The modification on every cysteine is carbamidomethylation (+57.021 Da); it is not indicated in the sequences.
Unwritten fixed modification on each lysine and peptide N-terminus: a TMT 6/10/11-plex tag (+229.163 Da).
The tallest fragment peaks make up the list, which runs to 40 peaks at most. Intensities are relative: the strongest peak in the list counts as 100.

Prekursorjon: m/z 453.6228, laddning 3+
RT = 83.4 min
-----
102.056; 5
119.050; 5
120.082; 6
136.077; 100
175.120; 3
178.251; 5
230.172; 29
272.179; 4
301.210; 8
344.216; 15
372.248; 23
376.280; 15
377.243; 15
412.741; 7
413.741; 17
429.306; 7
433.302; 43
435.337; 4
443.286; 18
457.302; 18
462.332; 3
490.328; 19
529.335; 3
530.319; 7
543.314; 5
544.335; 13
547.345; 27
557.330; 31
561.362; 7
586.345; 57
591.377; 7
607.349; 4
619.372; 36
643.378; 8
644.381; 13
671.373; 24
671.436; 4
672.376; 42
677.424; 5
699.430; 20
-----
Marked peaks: 376.280: y1 | 433.302: y2 | 547.345: y3 | 344.216: b1 | 457.302: b2 | 586.345: b3 | 699.430: b4 | 529.335: y3-H2O | 530.319: y3-NH3 | 429.306: a2 | 671.436: a4 | 102.056: Imm-E | 230.172: intact tag
Proposed peptide: NLELINGK
ID confidence: very high
Runners-up: none close
Mods: only the fixed ones | Error: +9.6 ppm | Protein match: Putative ATP-dependent helicase (Dhaf_4009, B8FT03) | Taxon: Desulfitobacterium hafniense | Residues whose order the peaks leave open: none

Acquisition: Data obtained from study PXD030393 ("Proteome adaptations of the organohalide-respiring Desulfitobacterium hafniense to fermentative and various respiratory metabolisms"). The sample was sourced from Desulfitobacterium hafniense DCB-2. Desulfitobacterium hafniense strain DCB-2 was grown in six conditions (pyruvate fermentation and five respiratory combinations of electron donors: pyruvate, lactate, H2; and acceptors: fumarate, the organohalide 3-chloro-4-hydroxyphenylacetate) to identify proteins linked to each energy metabolism. Triplicate cultures (18 samples) were split over two TMT10plex sets with a pooled bridge channel, each set fractionated into 12 OFF-Gel fractions. Recorded for this sample: strain: DCB-2; material: cells; extract: OFF-Gel peptide fraction; fraction: 07. Protease used: trypsin. Acquisition: HCD on Orbitrap Fusion Lumos.